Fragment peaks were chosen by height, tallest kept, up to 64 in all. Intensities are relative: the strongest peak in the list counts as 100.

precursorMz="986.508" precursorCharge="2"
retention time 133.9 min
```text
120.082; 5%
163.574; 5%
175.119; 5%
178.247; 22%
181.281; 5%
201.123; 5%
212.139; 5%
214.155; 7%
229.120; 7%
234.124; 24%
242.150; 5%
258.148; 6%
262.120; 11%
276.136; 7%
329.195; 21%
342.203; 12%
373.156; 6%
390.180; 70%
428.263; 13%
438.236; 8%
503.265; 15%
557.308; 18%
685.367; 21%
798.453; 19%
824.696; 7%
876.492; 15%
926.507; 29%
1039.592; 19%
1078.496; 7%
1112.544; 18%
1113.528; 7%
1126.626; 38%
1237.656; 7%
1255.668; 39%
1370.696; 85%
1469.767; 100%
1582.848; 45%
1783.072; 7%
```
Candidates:
#1 NFQIVDESLQLQEVGPR (99%)
Formula: C86H138N24O29 | Intensity explained: 83% | Bond coverage: 14 of 16 | From protein: Ribosome biogenesis protein BRX1 homolog (K12H4.3, P34524) | Neutral mass: 1971.001 Da | Residues the ladder does not order: N1-F2, G15-P16
Annotation:
ion	m/z
Imm-F	120.082
y1	175.119
internal SL	201.123
internal QI-28	214.155
internal EV	229.120
a2	234.124
internal QI	242.150
b2	262.120
internal FQ	276.136
y3	329.195
b3-17	373.156
b3	390.180
y4	428.263
b4	503.265
y5	557.308
y6	685.367
y7	798.453
y8	926.507
y9	1039.592
y10	1126.626
y11-18	1237.656
y11	1255.668
y12	1370.696
y13	1469.767
y14	1582.848

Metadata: The origin of the sample is Caenorhabditis elegans. Recorded for this sample: material: whole body; genotype: wild type; treatment: Pseudomonas lurida MYb11; time: 12 h post L4 (young adult); medium: peptone-free medium plates. The sample was digested using trypsin. The spectra come from Orbitrap Fusion Lumos, and fragmentation was by HCD.